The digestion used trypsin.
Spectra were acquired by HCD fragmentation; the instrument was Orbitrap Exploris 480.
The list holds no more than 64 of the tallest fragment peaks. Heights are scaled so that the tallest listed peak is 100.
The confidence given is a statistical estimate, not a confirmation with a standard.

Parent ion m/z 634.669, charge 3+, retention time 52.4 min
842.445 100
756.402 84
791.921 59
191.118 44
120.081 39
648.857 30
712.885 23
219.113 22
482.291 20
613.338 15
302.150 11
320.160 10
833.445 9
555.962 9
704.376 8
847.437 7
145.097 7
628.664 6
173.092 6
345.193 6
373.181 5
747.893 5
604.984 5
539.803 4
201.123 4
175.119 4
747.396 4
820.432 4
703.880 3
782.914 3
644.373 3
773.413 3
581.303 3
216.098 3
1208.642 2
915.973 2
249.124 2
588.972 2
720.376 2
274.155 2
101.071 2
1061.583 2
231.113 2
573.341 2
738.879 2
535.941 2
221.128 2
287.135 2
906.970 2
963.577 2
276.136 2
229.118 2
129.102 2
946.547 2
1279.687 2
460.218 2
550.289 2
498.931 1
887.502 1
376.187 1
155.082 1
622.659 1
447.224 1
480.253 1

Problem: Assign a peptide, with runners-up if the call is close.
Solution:
1. AFTASQAFDLLRTAFSR (prob. 99%)

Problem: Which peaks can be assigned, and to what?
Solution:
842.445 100 [y15^2]
756.402 84 [y13^2]
791.921 59 [y14^2]
191.118 44 [a2]
120.081 39 [immonium F]
648.857 30 [y11^2]
712.885 23 [y12^2]
219.113 22 [b2]
482.291 20 [y8^2]
613.338 15 [y10^2]
302.150 11 [b3-18]
320.160 10 [b3]
833.445 9 [y15-18^2]
555.962 9 [unassigned]
704.376 8 [y12-17^2]
847.437 7 [unassigned]
145.097 7 [int TA-28]
628.664 6 [p-18^3]
173.092 6 [int TA]
345.193 6 [unassigned]
373.181 5 [unassigned]
747.893 5 [y13-17^2]
604.984 5 [unassigned]
539.803 4 [y9^2]
201.123 4 [unassigned]
175.119 4 [y1]
747.396 4 [b14^2]
820.432 4 [unassigned]
703.880 3 [y12-18^2]
782.914 3 [y14-18^2]
644.373 3 [unassigned]
773.413 3 [unassigned]
581.303 3 [y5]
216.098 3 [int SQ]
1208.642 2 [y10-17]
915.973 2 [y16^2]
249.124 2 [int FT]
588.972 2 [unassigned]
720.376 2 [y6-17]
274.155 2 [unassigned]
101.071 2 [immonium Q]
1061.583 2 [y9-17]
231.113 2 [int FT-18]
573.341 2 [unassigned]
738.879 2 [b14-17^2]
535.941 2 [unassigned]
221.128 2 [int FT-28]
287.135 2 [int ASQ]
906.970 2 [y16-18^2]
963.577 2 [y8]
276.136 2 [unassigned]
229.118 2 [unassigned]
129.102 2 [unassigned]
946.547 2 [y8-17]
1279.687 2 [y11-17]
460.218 2 [b5-18]
550.289 2 [unassigned]
498.931 1 [unassigned]
887.502 1 [unassigned]
376.187 1 [unassigned]
155.082 1 [int TA-18]
622.659 1 [unassigned]
447.224 1 [unassigned]
480.253 1 [y4]
Probable co-eluting peptide: DLFALNPELLEASITPR/3 at m/z 633.68, with 229.118 is b2 | 376.187 is b3 | 447.224 is b4 | 644.373 is y6 | 773.413 is y7